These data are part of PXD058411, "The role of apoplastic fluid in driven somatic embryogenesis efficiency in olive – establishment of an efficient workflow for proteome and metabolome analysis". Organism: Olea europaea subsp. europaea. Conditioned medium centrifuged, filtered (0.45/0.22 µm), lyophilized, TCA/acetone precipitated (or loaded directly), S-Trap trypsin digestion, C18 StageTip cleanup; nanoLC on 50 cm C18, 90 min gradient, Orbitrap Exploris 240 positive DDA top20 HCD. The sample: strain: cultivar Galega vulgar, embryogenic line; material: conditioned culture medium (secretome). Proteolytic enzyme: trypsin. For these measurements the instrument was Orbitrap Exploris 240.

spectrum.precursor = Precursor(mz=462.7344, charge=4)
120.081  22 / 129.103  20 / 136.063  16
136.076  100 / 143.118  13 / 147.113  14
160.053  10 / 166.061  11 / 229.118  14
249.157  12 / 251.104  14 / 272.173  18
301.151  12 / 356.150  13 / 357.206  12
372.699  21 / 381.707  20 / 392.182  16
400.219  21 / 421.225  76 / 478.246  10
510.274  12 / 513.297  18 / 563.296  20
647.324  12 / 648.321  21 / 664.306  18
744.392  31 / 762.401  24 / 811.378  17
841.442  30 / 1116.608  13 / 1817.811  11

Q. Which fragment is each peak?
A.
- y2, 272.173
- y4, 510.274
- y6, 744.392
- y6^2, 372.699
- y7, 841.442
- y7^2, 421.225
- y8^2, 478.246
- y10^2, 563.296
- b2, 229.118
- b3, 392.182
- Y immonium, 136.076

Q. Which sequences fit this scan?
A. IDYAPYGLNPPHTHPR (99%)